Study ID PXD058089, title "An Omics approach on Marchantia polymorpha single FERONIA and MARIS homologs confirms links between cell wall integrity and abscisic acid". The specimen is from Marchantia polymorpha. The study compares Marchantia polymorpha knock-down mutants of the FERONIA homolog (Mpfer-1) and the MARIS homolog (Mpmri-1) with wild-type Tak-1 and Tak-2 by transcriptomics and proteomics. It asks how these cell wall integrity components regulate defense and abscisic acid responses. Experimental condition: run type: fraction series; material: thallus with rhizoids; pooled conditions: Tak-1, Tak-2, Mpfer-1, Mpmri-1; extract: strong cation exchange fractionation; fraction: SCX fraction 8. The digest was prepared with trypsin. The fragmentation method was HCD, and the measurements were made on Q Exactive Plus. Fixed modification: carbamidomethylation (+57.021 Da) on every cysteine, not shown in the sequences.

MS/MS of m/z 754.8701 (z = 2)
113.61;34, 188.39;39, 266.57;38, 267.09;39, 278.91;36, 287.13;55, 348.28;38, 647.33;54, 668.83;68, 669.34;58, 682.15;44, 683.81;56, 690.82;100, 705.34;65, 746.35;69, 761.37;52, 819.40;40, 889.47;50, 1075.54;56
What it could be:
1. TANFADKAEEERK (99%)
Theoretical neutral mass: 1507.7267 Da
Bonds covered: 6 of 12
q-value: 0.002
Stretches of unproven order: T1-A2, A5-D6, E9-K13
Marked peaks: 287.13: b3; 668.83: y11^2; 746.35: p-NH3^2; 761.37: y6; 819.40: b8; 889.47: y7; 1075.54: y9